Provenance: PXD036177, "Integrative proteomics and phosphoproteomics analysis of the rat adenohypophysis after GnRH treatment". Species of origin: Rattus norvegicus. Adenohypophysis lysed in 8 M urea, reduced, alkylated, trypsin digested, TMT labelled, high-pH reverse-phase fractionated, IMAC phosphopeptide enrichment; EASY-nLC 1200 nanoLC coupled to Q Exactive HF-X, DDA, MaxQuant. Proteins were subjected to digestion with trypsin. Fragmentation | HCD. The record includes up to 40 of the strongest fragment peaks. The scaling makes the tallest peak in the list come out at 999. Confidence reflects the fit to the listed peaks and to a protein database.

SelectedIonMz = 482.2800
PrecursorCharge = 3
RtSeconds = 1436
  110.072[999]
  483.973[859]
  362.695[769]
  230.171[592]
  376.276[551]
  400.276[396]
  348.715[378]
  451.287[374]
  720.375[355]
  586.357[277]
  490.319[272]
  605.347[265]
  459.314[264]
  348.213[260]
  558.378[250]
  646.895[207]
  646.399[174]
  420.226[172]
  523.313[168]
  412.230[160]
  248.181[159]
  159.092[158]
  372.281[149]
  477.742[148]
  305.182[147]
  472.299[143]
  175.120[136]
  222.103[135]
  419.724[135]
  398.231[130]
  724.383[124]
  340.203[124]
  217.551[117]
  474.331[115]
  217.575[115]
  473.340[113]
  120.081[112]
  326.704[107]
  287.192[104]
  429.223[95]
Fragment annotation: 110.072 imm H; 230.171 tag ion; 305.182 b3++; 362.695 b4++; 376.276 y1+; 412.230 b5++; 459.314 y2-CH4SO+; 472.299 b2+; 523.313 y2+; 558.378 y3-CH4SO+; 605.347 y3-NH3+; 724.383 b4+
Proposed sequence: (tmt)-IEHDVVM(ox)K(tmt)
Est. probability: 99%
Modified residues: a TMT 6/10/11-plex tag on the N-terminus, oxidation on M7 and a TMT 6/10/11-plex tag on K8
Molecular formula: C58[13C]8H111N13[15N]2O18S
Monoisotopic mass: 1443.8161 Da
Error: +1.4 ppm
Backbone bonds with an ion: 6 of 7
Measured neutral mass: 1443.818 Da